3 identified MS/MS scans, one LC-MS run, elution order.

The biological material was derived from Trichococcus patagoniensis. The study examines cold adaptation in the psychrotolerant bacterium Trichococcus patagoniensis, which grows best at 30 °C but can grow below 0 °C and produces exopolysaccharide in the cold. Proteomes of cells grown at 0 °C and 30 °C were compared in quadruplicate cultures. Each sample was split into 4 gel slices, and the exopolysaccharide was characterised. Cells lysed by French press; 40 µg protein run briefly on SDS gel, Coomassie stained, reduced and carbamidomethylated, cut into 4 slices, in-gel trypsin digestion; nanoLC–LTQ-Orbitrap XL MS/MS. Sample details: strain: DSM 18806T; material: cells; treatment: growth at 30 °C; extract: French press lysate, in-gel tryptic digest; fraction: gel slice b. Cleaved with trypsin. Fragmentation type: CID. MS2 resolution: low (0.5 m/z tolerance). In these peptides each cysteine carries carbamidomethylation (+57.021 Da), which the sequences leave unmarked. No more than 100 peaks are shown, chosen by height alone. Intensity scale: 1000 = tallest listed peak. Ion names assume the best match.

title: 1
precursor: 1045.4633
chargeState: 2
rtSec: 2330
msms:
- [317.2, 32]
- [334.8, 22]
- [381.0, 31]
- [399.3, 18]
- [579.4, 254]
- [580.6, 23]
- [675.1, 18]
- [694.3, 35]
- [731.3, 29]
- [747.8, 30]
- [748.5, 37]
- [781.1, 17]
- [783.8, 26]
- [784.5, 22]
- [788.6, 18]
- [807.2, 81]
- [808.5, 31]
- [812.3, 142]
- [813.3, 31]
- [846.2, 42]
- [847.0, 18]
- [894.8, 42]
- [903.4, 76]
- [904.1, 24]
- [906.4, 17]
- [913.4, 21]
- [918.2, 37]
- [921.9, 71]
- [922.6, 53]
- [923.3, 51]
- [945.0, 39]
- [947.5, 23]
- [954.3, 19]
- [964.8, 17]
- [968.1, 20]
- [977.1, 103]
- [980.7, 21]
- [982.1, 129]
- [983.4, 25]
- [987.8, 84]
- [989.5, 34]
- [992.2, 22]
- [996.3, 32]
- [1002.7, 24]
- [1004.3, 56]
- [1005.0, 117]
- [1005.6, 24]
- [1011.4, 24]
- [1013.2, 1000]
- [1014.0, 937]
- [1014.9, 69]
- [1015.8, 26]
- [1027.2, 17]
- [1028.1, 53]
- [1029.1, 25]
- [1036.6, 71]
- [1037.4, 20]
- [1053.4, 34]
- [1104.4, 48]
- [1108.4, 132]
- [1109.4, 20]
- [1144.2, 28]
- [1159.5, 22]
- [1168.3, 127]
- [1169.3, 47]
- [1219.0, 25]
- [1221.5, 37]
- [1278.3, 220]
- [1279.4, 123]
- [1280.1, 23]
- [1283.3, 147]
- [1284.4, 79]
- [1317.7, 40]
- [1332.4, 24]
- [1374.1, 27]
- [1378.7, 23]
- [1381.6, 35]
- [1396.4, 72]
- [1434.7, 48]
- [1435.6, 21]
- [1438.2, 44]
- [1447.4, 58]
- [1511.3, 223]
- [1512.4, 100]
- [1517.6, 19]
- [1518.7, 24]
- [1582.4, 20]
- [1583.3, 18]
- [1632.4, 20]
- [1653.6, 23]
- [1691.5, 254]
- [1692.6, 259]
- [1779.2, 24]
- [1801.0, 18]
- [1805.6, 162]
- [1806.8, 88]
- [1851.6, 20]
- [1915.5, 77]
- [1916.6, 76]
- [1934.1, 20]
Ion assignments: 579.4 = y5, 807.2 = y7 +ID, 1108.4 = y10 +ADD, 1221.5 = y11 +I, 1278.3 = y12 +G, 1434.7 = y14 +GV, 1691.5 = y16 +PC, 846.2 = y16²⁺, 1805.6 = y17 +N, 903.4 = y17²⁺, 977.1 = y18²⁺ +M(ox), 812.3 = b7, 982.1 = b9 +GI, 1053.4 = b10 +A, 1168.3 = b11 +D, 1283.3 = b12 +D, 1396.4 = b13 +I, 1511.3 = b14 +D, 1582.4 = b15 +A, 1653.6 = b16 +A, 1915.5 = b18 +FD, 904.1 = y8-H2O, 381.0 = b3-H2O, 580.6 = y5 M+1, 813.3 = b7 M+1, 1109.4 = y10 M+1, 1169.3 = b11 M+1, 1279.4 = y12 M+1, 1284.4 = b12 M+1, 1435.6 = y14 M+1, 1512.4 = b14 M+1, 1583.3 = b15 M+1, 1692.6 = y16 M+1, 1806.8 = y17 M+1, 1916.6 = b18 M+1
Candidates, best first: {"HM(ox)NPCGVGIADDIDAAFDR": "secure, 99%"}
Modified residues: oxidation on M2
Explained intensity: 46%
Backbone bonds with an ion: 15 of 18

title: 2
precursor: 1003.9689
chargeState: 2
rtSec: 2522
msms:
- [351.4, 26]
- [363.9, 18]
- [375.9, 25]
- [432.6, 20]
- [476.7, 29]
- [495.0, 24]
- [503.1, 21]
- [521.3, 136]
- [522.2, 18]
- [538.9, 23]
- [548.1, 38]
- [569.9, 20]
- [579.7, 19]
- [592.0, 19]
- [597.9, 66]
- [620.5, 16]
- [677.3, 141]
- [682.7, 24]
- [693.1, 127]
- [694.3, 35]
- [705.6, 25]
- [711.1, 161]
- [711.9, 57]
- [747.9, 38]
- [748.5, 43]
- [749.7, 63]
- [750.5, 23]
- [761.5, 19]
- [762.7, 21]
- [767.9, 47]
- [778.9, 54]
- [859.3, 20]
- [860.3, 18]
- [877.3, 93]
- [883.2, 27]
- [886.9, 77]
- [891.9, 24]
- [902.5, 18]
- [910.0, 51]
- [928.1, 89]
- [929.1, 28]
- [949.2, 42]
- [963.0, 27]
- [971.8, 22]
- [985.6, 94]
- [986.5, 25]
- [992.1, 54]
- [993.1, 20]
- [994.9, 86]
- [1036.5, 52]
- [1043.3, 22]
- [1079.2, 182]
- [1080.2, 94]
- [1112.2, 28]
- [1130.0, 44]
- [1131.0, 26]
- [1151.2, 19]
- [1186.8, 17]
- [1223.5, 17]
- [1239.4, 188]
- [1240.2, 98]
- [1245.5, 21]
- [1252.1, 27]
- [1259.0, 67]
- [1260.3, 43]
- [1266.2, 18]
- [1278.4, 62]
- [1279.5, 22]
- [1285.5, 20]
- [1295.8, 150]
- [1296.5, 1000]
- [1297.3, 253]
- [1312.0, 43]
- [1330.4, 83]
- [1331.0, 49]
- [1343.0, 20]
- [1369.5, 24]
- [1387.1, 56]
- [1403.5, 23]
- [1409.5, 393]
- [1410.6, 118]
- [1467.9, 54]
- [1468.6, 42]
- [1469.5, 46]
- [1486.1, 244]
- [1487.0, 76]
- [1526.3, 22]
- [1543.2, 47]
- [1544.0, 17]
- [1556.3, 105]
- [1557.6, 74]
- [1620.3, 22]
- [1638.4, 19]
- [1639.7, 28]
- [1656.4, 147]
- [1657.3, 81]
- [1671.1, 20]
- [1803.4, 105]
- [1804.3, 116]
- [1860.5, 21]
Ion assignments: 521.3 = y5, 677.3 = y7 +GV, 877.3 = y9 +EA, 1079.2 = y11 +SD, 1239.4 = y12 +C, 1296.5 = y13 +G, 1409.5 = y14 +I, 1556.3 = y15 +F, 886.9 = y17²⁺ +TD, 597.9 = b5, 711.1 = b6 +I, 928.1 = b8 +GC, 1330.4 = b12, 1486.1 = b14 +GV, 1656.4 = b16 +GL, 1803.4 = b17 +F, 1860.5 = b18 +G, 503.1 = y5-H2O, 859.3 = y9-H2O, 1278.4 = y13-H2O, 693.1 = b6-H2O, 910.0 = b8-H2O, 1112.2 = b10-H2O, 569.9 = a5, 994.9 = parent-H2O²⁺, 522.2 = y5 M+1, 694.3 = b6-H2O M+1, 711.9 = b6 M+1, 929.1 = b8 M+1, 1080.2 = y11 M+1, 1240.2 = y12 M+1, 1279.5 = y13-H2O M+1, 1297.3 = y13 M+1, 1410.6 = y14 M+1, 1487.0 = b14 M+1, 1657.3 = b16 M+1, 1804.3 = b17 M+1
Candidates, best first: {"YATDFIGCSDEAGVGLFGK": "secure, 99%"}
Modified residues: only the fixed ones
Explained intensity: 69%
Backbone bonds with an ion: 12 of 18

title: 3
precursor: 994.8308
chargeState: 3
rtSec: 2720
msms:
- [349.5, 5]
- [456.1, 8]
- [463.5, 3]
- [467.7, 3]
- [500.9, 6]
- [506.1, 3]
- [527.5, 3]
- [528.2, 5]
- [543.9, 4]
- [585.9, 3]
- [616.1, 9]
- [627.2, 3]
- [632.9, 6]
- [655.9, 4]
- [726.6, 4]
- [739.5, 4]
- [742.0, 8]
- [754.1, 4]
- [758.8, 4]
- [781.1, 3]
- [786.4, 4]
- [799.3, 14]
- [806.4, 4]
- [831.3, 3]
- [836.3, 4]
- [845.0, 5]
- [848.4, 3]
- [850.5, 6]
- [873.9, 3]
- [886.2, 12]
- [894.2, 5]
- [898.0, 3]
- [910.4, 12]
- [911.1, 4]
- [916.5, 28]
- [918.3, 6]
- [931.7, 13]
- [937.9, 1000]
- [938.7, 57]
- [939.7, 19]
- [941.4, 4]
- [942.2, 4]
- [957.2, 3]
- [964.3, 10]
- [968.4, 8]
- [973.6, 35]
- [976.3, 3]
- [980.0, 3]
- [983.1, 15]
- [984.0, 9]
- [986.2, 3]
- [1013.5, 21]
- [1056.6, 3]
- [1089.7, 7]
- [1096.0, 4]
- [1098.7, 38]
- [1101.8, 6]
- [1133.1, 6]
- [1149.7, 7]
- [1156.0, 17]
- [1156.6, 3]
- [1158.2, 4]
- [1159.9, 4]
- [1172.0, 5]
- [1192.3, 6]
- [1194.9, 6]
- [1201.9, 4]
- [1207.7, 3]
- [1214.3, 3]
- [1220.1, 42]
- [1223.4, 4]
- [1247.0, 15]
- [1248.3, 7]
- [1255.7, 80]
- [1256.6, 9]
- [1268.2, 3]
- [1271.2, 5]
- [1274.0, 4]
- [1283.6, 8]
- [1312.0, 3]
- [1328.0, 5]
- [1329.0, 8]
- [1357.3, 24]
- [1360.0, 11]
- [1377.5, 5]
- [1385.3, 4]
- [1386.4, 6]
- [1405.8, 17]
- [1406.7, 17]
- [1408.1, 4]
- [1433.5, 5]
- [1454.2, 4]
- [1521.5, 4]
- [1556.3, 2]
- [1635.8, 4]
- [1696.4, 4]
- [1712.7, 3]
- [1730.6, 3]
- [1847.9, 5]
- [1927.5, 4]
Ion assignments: 1013.5 = y18²⁺, 1098.7 = y20²⁺ +GI, 1220.1 = y22²⁺ +QD, 1255.7 = y23²⁺ +A, 937.9 = y26³⁺ +PGM(ox)
Candidates, best first: {"GNPGM(ox)AQDGITLVDIAENDHQGLVQFVK": "probable, 90%"}
Modified residues: oxidation on M5
Explained intensity: 64%
Backbone bonds with an ion: 5 of 27